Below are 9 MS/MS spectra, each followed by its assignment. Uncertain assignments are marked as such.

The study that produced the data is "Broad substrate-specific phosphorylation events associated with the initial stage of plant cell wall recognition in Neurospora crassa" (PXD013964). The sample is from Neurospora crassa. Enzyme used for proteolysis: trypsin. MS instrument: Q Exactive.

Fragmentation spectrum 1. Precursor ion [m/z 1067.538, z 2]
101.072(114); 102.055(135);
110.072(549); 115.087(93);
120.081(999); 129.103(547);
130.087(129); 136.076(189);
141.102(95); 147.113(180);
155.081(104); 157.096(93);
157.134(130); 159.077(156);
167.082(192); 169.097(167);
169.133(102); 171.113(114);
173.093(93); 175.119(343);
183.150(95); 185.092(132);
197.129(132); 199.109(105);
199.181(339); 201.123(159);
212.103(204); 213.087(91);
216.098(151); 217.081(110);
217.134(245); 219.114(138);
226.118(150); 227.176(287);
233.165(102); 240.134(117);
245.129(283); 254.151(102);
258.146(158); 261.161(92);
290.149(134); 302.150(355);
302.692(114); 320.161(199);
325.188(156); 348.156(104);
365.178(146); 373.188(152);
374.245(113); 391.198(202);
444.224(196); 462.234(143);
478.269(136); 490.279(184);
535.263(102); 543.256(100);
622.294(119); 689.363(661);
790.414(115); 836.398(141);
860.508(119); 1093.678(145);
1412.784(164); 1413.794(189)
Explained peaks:
175.119 y1 +R
490.279 y4 +PAF
860.508 y8
1412.784 y13
254.151 b3-18
535.263 b6-18
622.294 b7-98
157.134 a2
240.134 internal SLG-18
258.146 internal SLG
325.188 internal PLN
110.072 immonium H
120.081 immonium F
1413.794 y13 13C
Leading candidate: ALSSGHS(+79.97)PLNLDSLGLPAFR picked at isotope +2
Estimated confidence: 55%
Not ruled out: anything else - 45%

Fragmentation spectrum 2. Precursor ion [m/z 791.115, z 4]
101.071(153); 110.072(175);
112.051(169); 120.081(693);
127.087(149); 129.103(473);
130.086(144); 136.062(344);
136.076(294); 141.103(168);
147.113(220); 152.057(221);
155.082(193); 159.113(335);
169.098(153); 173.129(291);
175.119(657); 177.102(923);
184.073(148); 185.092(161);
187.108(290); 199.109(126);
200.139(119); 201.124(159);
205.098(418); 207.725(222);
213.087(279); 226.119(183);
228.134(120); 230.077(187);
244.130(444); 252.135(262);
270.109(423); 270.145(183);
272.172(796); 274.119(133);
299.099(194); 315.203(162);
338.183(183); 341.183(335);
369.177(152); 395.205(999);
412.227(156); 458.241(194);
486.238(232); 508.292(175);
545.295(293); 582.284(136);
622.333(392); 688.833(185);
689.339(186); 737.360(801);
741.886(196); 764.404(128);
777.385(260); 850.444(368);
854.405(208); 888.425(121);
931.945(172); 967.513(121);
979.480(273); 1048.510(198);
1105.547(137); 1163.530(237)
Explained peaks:
175.119 y1 +R
272.172 y2 +P
213.087 b2 +DP
270.109 b3 +G
369.177 b4 +V
854.405 b9
1048.510 b11 +PP
412.227 y4-98
777.385 y7-98
688.833 y12-98^2+
979.480 y19-98^2+
185.092 a2
341.183 a4
226.119 internal PAG
244.130 internal SGV
252.135 internal PPG
486.238 internal PAGPY
101.071 immonium Q
110.072 immonium H
136.076 immonium Y
689.339 y12-98^2+ 13C
Leading candidate: DPGVPAGPYPPGPPSGVSGPPYNQPMHAS(+79.97)PR picked at isotope +1
Estimated confidence: 85%
Not ruled out: anything else - 15%
Explained intensity: 34%
Protein match: Histone deacetylation protein Rxt3 (NCU08417, V5INS1)
Taxon: Neurospora crassa

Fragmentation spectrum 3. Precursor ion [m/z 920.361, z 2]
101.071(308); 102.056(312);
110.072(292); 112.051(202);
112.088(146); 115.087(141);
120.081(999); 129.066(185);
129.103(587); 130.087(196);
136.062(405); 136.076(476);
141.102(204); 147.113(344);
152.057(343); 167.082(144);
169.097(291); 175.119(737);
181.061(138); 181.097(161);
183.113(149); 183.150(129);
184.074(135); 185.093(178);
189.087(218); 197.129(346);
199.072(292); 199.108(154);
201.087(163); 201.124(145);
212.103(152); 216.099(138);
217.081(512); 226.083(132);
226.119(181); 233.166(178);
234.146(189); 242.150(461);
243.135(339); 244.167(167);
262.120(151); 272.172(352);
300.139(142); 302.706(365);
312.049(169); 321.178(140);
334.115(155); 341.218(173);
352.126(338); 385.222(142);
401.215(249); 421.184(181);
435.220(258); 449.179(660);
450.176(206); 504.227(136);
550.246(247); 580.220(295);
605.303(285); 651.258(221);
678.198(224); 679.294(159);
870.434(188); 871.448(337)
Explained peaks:
147.113 y1 +K
234.146 y2 +S
321.178 y3 +S
435.220 y4 +N
550.246 y5 +D
679.294 y6 +E
129.066 b2 +GA
242.150 b3 +L
129.103 y1-18
130.087 y1-17
101.071 a2
102.056 immonium E
120.081 immonium F
Leading candidate: GALFNNDS(+79.97)DFEDNSSK
Estimated confidence: 99%
Not ruled out: n/a
Explained intensity: 26%
Protein match: ATP-dependent RNA helicase dbp-10 (dbp-10, Q7S9J4)
Taxon: Neurospora crassa

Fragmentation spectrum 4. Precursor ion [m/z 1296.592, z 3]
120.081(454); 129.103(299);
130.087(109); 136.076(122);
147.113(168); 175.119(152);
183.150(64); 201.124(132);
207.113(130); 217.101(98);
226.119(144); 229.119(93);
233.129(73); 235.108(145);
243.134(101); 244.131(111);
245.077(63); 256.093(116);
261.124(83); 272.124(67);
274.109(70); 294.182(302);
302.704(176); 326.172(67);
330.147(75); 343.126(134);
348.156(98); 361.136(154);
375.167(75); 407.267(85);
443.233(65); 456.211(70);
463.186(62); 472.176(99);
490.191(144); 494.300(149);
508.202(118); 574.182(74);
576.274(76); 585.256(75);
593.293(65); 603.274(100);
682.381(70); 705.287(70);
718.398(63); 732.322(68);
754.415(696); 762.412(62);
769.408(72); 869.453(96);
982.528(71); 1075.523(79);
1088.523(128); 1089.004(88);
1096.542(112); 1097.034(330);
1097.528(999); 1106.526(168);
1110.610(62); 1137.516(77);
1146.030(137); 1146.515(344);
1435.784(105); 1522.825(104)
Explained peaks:
147.113 y1 +K
294.182 y2 +F
407.267 y3 +I
494.300 y4 +S
754.415 y6 +PY
982.528 y8 +LD
1435.784 y12
718.398 y12^2+
1522.825 y13 +S
235.108 b2 +FS
508.202 b5 +GTD
129.103 y1-18
130.087 y1-17
217.101 b2-18
375.167 b4-18
490.191 b5-18
603.274 b6-18
732.322 b7-18
207.113 a2
272.124 internal DGV
326.172 internal PLD
330.147 internal PYS-18
348.156 internal PYS
361.136 internal SGTD
463.186 internal DPYS
682.381 internal PLDKLD
120.081 immonium F
136.076 immonium Y
Leading candidate: FSGTDLEYS(+79.97)DDELGEDGVLLESPLDKLDPYSIFK picked at isotope +1
Estimated confidence: 50%
Not ruled out: FSGTDLEYSDDELGEDGVLLES(+79.97)PLDKLDPYSIFK picked at isotope +1 - 20%; FSGTDLEY(+79.97)SDDELGEDGVLLESPLDKLDPYSIFK picked at isotope +1 - 15%; FSGT(+79.97)DLEYSDDELGEDGVLLESPLDKLDPYSIFK picked at isotope +1 - 5%
Protein match: Nonsense-mediated mRNA decay protein (NCU01939, Q7SDN4)
Taxon: Neurospora crassa

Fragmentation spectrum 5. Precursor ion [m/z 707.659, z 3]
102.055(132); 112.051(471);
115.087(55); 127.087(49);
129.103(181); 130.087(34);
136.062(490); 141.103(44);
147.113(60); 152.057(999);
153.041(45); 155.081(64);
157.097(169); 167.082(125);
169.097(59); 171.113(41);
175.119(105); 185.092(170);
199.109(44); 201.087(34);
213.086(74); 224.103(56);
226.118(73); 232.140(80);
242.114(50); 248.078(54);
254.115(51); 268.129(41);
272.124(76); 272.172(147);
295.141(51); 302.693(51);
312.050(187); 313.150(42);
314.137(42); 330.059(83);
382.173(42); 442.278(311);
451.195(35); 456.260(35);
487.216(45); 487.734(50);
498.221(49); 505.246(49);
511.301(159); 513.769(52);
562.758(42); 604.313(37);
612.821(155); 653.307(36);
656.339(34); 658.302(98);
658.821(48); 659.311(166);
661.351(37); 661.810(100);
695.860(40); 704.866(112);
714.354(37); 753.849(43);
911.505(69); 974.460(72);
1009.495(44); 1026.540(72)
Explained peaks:
175.119 y1 +R
232.140 y2 +G
442.278 y4 +PL
1009.495 y10
505.246 y10^2+
562.758 y11^2+ +N(+0.98)
661.810 y13^2+ +PT
753.849 y15^2+ +PS
226.118 b3 +AGP
313.150 b4 +S
487.216 b6 +SS
511.301 y5-98
911.505 y10-98
456.260 y10-98^2+
1026.540 y11-98
513.769 y11-98^2+
612.821 y13-98^2+
656.339 y14-98^2+
704.866 y15-98^2+
295.141 b4-18
382.173 b5-18
224.103 internal GPS-18
242.114 internal GPS
254.115 internal PSS-18
272.124 internal PSS
314.137 internal PTN(+0.98)
498.221 internal PSPTN(+0.98)
Leading candidate: AGPSSSGAPSPTN(+0.98)GGSAKS(+79.97)PLGR
Estimated confidence: 90%
Not ruled out: n/a
Explained intensity: 31%
Protein match: Histone-lysine N-methyltransferase, H3 lysine-36 specific (set-2, Q7RZU4)
Taxon: Neurospora crassa

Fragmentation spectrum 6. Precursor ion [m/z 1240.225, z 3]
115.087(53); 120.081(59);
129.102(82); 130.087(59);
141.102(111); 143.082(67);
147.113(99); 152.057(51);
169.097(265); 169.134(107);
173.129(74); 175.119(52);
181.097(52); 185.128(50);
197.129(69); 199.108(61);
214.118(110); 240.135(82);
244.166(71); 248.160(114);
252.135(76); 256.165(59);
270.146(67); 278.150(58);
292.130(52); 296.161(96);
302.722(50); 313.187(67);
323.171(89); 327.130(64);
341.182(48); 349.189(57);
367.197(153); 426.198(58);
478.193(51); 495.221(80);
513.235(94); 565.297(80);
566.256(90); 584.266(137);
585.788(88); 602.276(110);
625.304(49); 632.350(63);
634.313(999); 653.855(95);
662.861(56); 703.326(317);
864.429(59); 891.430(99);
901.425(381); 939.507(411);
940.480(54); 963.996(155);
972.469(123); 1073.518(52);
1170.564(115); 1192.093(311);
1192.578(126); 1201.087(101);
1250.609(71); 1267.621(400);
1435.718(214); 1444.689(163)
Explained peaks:
147.113 y1 +K
248.160 y2 +T
703.326 y6
901.425 y8 +PT
972.469 y9 +A
1073.518 y10 +T
1170.564 y11 +P
585.788 y11^2+
1267.621 y12 +P
634.313 y12^2+
1435.718 y14 +PA
1192.578 y24^2+
602.276 b7
129.102 y1-18
130.087 y1-17
1250.609 y12-17
625.304 y12-18^2+
1192.093 y25-98^2+
240.135 b3-18
426.198 b5-18
513.235 b6-18
584.266 b7-18
173.129 a2
115.087 internal AA-28
141.102 internal AP-28
143.082 internal AA
169.097 internal AP
169.134 internal PV-28
181.097 internal PT-18
185.128 internal IA
197.129 internal PV
199.108 internal PT
214.118 internal AAA
252.135 internal PAT-18
256.165 internal IAA
270.146 internal PAT
278.150 internal PTP-18
296.161 internal PTP
327.130 internal PND
341.182 internal APAT
367.197 internal APPT
565.297 internal PPTAPT
Leading candidate: SLGDASAPATS(+79.97)PTPDSGS(+79.97)PVIAAAPAPPTAPTPNDETK picked at isotope +2
Estimated confidence: 40%
Not ruled out: SLGDASAPATS(+79.97)PTPDS(+79.97)GSPVIAAAPAPPTAPTPNDETK picked at isotope +2 - 10%; SLGDASAPATSPT(+79.97)PDSGS(+79.97)PVIAAAPAPPTAPTPNDETK picked at isotope +2 - 10%; SLGDASAPAT(+79.97)SPTPDSGS(+79.97)PVIAAAPAPPTAPTPNDETK picked at isotope +2 - 10%; anything else - 30%

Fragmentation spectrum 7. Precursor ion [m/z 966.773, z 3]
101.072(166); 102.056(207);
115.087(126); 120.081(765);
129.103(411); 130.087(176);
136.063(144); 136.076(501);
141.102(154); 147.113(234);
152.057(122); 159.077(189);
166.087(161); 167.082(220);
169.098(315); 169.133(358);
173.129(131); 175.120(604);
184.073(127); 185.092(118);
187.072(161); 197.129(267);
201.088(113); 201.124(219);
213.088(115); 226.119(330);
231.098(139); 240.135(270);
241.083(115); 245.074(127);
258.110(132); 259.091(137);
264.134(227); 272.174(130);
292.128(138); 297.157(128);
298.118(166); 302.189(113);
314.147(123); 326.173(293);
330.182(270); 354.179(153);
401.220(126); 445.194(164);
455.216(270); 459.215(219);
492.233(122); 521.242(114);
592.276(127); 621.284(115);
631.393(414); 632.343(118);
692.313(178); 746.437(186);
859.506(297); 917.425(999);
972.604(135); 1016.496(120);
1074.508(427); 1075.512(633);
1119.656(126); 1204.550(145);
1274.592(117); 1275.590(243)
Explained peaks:
147.113 y1 +K
492.233 y4 +ESE
692.313 y6 +AE
917.425 y8 +PQ
459.215 y8^2+
1016.496 y9 +V
129.103 y1-18
130.087 y1-17
101.072 immonium Q
102.056 immonium E
136.076 immonium Y
Leading candidate: GSS(+79.97)PDLAVSLPVEEYQEVPQAEESEK picked at isotope +1
Estimated confidence: 25%
Not ruled out: GSSPDLAVS(+79.97)LPVEEYQEVPQAEESEK picked at isotope +1 - 15%; GSSPDLAVSLPVEEY(+79.97)QEVPQAEESEK picked at isotope +1 - 10%; GS(+79.97)SPDLAVSLPVEEYQEVPQAEESEK picked at isotope +1 - 5%; anything else - 45%

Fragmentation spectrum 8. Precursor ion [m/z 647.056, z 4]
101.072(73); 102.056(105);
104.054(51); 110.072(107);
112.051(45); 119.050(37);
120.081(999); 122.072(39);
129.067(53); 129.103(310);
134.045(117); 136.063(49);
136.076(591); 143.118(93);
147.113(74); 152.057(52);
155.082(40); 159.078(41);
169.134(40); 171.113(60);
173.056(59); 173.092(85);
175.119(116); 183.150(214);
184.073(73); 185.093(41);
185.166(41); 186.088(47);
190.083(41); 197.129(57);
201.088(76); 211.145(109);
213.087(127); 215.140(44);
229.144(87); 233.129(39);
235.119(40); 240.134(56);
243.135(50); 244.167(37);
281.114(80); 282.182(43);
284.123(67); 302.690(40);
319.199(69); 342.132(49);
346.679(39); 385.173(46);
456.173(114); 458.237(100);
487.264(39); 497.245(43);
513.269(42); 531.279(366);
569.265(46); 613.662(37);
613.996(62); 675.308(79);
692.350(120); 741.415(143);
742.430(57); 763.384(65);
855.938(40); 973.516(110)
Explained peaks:
147.113 y1 +K
319.199 y3 +AT
531.279 y5 +PD
741.415 y7 +PI
129.103 y1-18
513.269 y5-18
185.093 b3-17^2+
497.245 b4-18
102.056 a1
284.123 internal PDA
342.132 internal PDE
385.173 internal PDAT
456.173 internal PDEN
101.072 immonium Q
110.072 immonium H
136.076 immonium Y
Leading candidate: EQKEPSHPVLPDENY(+79.97)PIPDATK picked at isotope +1
Estimated confidence: 40%
Not ruled out: EQKEPS(+79.97)HPVLPDENYPIPDATK picked at isotope +1 - 20%; anything else - 40%

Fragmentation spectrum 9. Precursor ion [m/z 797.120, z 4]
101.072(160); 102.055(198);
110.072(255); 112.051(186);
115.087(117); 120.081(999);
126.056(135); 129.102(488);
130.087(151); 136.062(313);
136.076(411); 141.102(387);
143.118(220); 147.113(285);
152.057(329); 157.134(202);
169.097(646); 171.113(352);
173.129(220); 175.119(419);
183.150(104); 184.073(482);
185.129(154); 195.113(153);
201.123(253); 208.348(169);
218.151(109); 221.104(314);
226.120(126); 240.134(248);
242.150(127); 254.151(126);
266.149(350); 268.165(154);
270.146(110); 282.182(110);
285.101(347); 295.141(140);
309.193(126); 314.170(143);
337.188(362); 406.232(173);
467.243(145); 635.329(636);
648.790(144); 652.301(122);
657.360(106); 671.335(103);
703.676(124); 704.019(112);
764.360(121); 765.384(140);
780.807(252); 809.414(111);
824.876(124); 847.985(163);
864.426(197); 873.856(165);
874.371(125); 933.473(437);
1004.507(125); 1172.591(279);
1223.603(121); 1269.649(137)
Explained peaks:
147.113 y1 +K
218.151 y2 +A
406.232 y4 +ST
652.301 y6 +MD
765.384 y7 +I
933.473 y9 +PA
467.243 y9^2+
1004.507 y10 +A
1172.591 y12 +PA
1269.649 y13 +P
635.329 y13^2+
285.101 b2 +M(+15.99)H
873.856 b16^2+
129.102 y1-18
130.087 y1-17
201.123 y2-17
221.104 b2-64
648.790 b12-98^2+
780.807 b14-18^2+
824.876 b16-98^2+
240.134 internal PAA
242.150 internal AVA
266.149 internal APP
268.165 internal PAV
282.182 internal PAI
337.188 internal APPA
102.055 immonium E
110.072 immonium H
Leading candidate: M(+15.99)HS(+79.97)SVESERPASPSPAVAPPAAPAIMDSTAK
Estimated confidence: 35%
Not ruled out: M(+15.99)HSS(+79.97)VESERPASPSPAVAPPAAPAIMDSTAK - 30%; M(+15.99)HSSVESERPAS(+79.97)PSPAVAPPAAPAIMDSTAK - 15%; M(+15.99)HSSVES(+79.97)ERPASPSPAVAPPAAPAIMDSTAK - 10%; anything else - 10%
Protein match: Uncharacterized protein (NCU09017, Q7S0R6)
Taxon: Neurospora crassa